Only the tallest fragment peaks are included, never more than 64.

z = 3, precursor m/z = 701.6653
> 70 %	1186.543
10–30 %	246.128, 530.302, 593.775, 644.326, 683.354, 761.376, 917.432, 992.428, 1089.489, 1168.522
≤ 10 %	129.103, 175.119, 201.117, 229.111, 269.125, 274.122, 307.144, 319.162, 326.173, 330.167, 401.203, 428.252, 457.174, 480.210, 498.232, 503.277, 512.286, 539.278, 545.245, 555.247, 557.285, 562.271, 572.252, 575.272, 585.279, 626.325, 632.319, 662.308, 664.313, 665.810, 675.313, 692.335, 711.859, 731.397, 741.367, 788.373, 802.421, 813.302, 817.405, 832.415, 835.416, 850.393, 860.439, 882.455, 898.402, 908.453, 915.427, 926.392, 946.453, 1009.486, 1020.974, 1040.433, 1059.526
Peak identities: y_4 (503.277); y_5 (632.319); y_7 (832.415); y_8 (992.428); y_9 (1089.489); y_9²⁺ (545.245); y_10 (1186.543); y_10²⁺ (593.775); y_16²⁺ (915.427); b_2 (274.122); b_7 (802.421); b_8 (917.432); y_1-H2O (129.103); y_10-H2O (1168.522); b_5-H2O (585.279); a_2 (246.128); internal ISE (330.167); internal SELA (401.203); internal LAKD (428.252)
Best hit: C(+57.02)ISELAKDPPC(+57.02)EAEELNK
Confidence in the match: fairly high, 90%
Modified residues: carbamidomethylation on C1 and carbamidomethylation on C11
Elemental formula: C87H143N23O33S2
Mass error: +3.8 ppm
Source protein: La domain protein (BN1205_015960, B9Q5F3)
Location: 430-447
Observed mass: 2101.974 Da

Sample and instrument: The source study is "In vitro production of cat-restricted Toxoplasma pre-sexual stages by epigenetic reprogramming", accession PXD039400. Species in the dataset: Homo sapiens and Toxoplasma gondii RH. The sample: strain: RH AP2XII-1 mAID / AP2XI-2 mAID; material: infected human foreskin fibroblast cells; genotype: AP2XII-1 and AP2XI-2 conditional double knockdown (auxin-inducible degron); treatment: indole-3-acetic acid (AP2 depletion); time: 48 h; medium: DMEM with 10% fetal bovine serum. The sample was digested using trypsin. Spectrometer: Q Exactive HF.